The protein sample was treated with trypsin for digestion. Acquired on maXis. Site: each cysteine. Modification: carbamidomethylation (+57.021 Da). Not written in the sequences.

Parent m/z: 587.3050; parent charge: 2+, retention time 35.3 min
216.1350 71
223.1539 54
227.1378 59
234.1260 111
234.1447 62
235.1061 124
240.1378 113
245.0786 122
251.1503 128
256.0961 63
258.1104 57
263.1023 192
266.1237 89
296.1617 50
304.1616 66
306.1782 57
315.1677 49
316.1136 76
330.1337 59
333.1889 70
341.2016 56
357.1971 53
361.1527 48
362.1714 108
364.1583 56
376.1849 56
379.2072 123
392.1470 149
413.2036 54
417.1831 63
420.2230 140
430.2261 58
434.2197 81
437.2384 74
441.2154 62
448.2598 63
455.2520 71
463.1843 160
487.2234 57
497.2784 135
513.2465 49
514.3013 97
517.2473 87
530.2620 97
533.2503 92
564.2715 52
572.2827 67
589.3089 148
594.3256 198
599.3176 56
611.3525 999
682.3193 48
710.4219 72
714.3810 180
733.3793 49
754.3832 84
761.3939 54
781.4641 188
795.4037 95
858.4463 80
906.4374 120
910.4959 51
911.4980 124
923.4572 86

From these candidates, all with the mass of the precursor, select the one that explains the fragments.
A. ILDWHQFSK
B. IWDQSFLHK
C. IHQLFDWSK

C: IHQLFDWSK.

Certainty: high, 99%
Peak assignments: y2-18 at 216.1350; a2 at 223.1539; y2 at 234.1447; b2 at 251.1503; b3 at 379.2072; y3 at 420.2230; y5 at 682.3193; b6 at 754.3832; y6 at 795.4037; y7-17 at 906.4374; y7 at 923.4572
Another precursor seems to contribute: FDEAVPPLER (2+, m/z 586.80): b2 at 263.1023; y2 at 304.1616; b3 at 392.1470; b4 at 463.1843; y4 at 514.3013; y5 at 611.3525; y6 at 710.4219; y8 at 910.4959